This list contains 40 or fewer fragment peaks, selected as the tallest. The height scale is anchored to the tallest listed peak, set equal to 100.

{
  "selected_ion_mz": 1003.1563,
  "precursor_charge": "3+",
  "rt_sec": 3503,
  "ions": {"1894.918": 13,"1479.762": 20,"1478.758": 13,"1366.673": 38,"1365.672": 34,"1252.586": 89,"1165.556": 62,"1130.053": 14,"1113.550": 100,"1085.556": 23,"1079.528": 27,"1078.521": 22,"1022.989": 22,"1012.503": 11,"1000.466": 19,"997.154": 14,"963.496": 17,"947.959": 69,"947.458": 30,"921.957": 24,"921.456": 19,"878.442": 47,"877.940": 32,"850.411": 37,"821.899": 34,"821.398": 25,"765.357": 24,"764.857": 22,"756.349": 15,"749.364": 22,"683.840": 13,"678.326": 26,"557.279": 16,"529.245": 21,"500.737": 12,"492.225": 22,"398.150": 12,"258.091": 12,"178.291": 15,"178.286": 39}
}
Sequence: TPGSRNLC[Carbamidomethyl]NIPC[Carbamidomethyl]SALLSSDITASVNC[Carbamidomethyl]AK selected as M+1 (prob. 90%)
Cleavages seen: 12 of 27
Protein match: Lysozyme C (LYZ, P00698)
Observed mass: 3006.447 Da (M+1 peak)
Order not shown by the fragments: T1-N9, P11-A14, S23-V24, N25-K28
Fragment ions:
- 492.225: y4+
- 678.326: y6+
- 749.364: y7+
- 850.411: y8+
- 963.496: y9+
- 1078.521: y10+
- 1165.556: y11+
- 1252.586: y12+
- 1365.672: y13+
- 1478.758: y14+
- 947.458: y18++
- 1000.466: b9+
- 500.737: b9++
- 1113.550: b10+
- 557.279: b10++
- 764.857: b14++
- 821.398: b15++
- 877.940: b16++
- 921.456: b17++
- 756.349: b14-NH3++
- 1085.556: a10+
- 997.154: prec-NH3+++
- 258.091: int(PC[Carbamidomethyl])
- 529.245: int(PC[Carbamidomethyl]SAL)
- 765.357: b14++ isotope
- 821.899: b15++ isotope
- 878.442: b16++ isotope
- 921.957: b17++ isotope
- 947.959: y18++ isotope
- 1079.528: y10+ isotope
- 1366.673: y13+ isotope
- 1479.762: y14+ isotope

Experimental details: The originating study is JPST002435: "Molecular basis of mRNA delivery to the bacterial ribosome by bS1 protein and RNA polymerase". The biological source of the sample is Escherichia coli. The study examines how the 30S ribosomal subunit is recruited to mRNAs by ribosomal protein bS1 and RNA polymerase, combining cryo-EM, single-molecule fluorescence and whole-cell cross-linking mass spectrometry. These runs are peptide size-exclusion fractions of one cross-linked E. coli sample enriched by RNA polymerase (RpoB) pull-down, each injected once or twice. Experimental condition: fraction: peptide SEC fraction 8. Digest: trypsin. Precursors were fragmented using HCD; instrument: Orbitrap Fusion Lumos.